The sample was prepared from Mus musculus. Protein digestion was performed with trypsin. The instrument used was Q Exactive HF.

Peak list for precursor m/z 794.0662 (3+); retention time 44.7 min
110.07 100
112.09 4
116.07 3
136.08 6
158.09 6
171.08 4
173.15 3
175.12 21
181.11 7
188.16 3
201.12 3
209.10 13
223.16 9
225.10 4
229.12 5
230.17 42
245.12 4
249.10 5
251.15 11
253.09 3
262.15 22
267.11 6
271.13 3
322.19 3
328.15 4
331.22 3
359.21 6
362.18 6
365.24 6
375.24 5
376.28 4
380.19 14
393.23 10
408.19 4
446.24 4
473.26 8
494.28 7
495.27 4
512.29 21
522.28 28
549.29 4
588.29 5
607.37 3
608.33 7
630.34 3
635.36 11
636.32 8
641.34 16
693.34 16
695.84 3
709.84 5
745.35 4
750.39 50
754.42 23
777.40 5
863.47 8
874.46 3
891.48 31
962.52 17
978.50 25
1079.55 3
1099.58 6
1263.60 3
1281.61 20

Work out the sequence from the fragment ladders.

Neutral mass 2379.177 Da (precursor m/z 794.0662, 3+).

y ions in order from the C-terminus, measured from water plus a proton (19.018):
y1 175.12: +156.10 = R
y2 262.15: +87.03 = S
y3 375.24: +113.09 = L/I
y4 512.29: +137.05 = H
y5 641.34: +129.05 = E
y6 754.42: +113.08 = L/I
y7 891.48: +137.06 = H
y8 962.52: +71.04 = A
y9 1099.58: +137.06 = H
MH+ minus the last y ion: 1280.60 = residues left unassigned

The b series is read from the N-terminus and starts from a proton (1.007):
b1 393.23: +392.22 = Y with the terminal +229.16
b2 522.28: +129.05 = E
b3 635.36: +113.08 = L/I
b4 750.39: +115.03 = D
b5 863.47: +113.08 = L/I
b6 978.50: +115.03 = D
b7 1079.55: +101.05 = T
b9 1281.61: +202.06 = tentatively A + M, or D + S, order unknown

These steps get as far as (+229.16)-YELDLDT<202.06>HAHLEHLSR, leaving the gaps open. L = Leu or Ile.

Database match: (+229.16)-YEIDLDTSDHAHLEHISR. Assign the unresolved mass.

The gap of 202.06 is SD, calculated 202.059.
The peptide's calculated mass is 2379.166 Da.

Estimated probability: 99%
Matched peaks: 175.12 [y1] | 262.15 [y2] | 375.24 [y3] | 512.29 [y4] | 641.34 [y5] | 754.42 [y6] | 891.48 [y7] | 446.24 [y7²⁺] | 962.52 [y8] | 1099.58 [y9] | 393.23 [b1] | 522.28 [b2] | 635.36 [b3] | 750.39 [b4] | 863.47 [b5] | 978.50 [b6] | 1079.55 [b7] | 1281.61 [b9] | 709.84 [b10²⁺] | 745.35 [b11²⁺] | 158.09 [y1-NH3] | 245.12 [y2-NH3] | 495.27 [y4-NH3] | 874.46 [y7-NH3] | 1263.60 [b9-H2O] | 365.24 [a1] | 494.28 [a2] | 607.37 [a3] | 181.11 [internal HA-CO] | 201.12 [internal IS] | 209.10 [internal HA] | 223.16 [internal HL-CO] | 225.10 [internal DH-CO] | 229.12 [internal ID] | 249.10 [internal EH-H2O] | 251.15 [internal HL] | 253.09 [internal DH] | 267.11 [internal EH] | 322.19 [internal AHL] | 362.18 [internal HLE-H2O] | 380.19 [internal HLE] | 110.07 [H immonium] | 112.09 [R-NH3 immonium] | 136.08 [Y immonium] | 230.17 [tag ion]